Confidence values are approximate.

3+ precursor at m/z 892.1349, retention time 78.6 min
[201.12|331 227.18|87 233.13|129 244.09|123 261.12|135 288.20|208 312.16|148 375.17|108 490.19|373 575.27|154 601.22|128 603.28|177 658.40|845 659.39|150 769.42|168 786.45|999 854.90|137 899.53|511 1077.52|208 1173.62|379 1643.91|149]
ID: VTEPYNDLVKEELNMIQGALELR
Confidence: low
Could also be: none found
Neutral mass: 2673.383 Da
Annotated peaks: y2 (288.20); y7 (786.45); y8 (899.53); b2 (201.12); y7-NH3 (769.42); b3-H2O (312.16); internal PY-CO (233.13); internal PY (261.12); internal PYN (375.17); internal PYND (490.19); internal PYNDL (603.28)

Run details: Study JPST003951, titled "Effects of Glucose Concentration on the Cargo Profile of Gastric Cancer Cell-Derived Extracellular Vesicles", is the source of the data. The origin of the sample is Mus musculus. EVs isolated from conditioned media of GAN-KP cells; proteins analysed by LC-MS/MS on a Q Exactive and searched against SwissProt Mus musculus. Sample details: strain: GAN-KP gastric cancer cells; material: extracellular vesicles from conditioned medium. The sample was digested using trypsin. The instrument used was Q Exactive.